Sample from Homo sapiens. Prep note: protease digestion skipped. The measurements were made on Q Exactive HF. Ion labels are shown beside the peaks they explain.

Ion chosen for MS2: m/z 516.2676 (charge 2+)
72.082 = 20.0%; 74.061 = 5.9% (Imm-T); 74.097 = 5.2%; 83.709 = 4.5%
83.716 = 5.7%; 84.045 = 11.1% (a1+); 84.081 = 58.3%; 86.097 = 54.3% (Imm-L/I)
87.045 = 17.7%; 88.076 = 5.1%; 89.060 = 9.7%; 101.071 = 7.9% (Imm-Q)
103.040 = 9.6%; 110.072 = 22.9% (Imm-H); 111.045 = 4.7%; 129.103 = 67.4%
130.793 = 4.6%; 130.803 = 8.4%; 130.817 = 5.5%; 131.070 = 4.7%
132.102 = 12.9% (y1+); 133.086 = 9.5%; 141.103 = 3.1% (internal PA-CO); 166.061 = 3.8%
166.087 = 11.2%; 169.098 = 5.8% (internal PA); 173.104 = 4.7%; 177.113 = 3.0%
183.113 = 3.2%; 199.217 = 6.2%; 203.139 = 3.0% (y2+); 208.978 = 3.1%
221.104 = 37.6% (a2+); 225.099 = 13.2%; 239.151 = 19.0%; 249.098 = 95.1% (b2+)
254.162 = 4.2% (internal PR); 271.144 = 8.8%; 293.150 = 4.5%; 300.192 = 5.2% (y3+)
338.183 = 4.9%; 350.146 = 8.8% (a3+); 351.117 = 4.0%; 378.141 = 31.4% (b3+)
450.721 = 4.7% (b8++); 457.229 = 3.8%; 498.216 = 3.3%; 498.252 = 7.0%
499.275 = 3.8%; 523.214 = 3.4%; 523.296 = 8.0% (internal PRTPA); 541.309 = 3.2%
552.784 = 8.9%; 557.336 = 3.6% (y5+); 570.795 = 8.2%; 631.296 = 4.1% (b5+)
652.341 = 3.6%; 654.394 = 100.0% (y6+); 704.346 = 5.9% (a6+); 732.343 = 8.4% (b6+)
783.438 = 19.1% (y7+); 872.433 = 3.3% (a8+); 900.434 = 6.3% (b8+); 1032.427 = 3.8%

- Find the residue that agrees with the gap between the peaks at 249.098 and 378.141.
  Taking the difference yields 129.043, in agreement with glutamate (E), residue mass 129.043.

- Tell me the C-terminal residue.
  The residue is leucine or isoleucine (L/I).

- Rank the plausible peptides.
  (pyro)-QHEPRTPAL [99%]

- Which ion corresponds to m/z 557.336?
  m/z 557.336, ion y5+, the last 5 residues (RTPAL), charge 1+.